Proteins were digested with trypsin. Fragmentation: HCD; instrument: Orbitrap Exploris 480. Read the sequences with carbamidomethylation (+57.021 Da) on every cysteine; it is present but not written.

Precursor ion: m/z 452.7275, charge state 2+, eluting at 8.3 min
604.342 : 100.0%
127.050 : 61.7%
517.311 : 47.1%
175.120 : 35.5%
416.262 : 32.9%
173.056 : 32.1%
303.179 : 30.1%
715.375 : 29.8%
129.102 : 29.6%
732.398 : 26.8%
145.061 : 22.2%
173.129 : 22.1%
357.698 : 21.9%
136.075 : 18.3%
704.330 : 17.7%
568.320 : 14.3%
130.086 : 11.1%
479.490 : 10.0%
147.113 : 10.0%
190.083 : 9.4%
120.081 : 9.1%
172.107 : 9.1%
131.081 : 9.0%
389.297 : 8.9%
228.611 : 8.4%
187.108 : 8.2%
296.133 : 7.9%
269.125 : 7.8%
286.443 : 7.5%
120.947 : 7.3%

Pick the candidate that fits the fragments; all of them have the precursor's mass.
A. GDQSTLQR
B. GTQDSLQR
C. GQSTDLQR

Choice A (GDQSTLQR). Matching the b and y ions to the spectrum gives 7 for A, 3 for B and 3 for C.

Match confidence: 99%
Labelled peaks:
| m/z | ion |
|---|---|
| 145.061 | a2 |
| 173.056 | b2 |
| 175.120 | y1 |
| 303.179 | y2 |
| 357.698 | y6-18(2+) |
| 416.262 | y3 |
| 517.311 | y4 |
| 604.342 | y5 |
| 715.375 | y6-17 |
| 732.398 | y6 |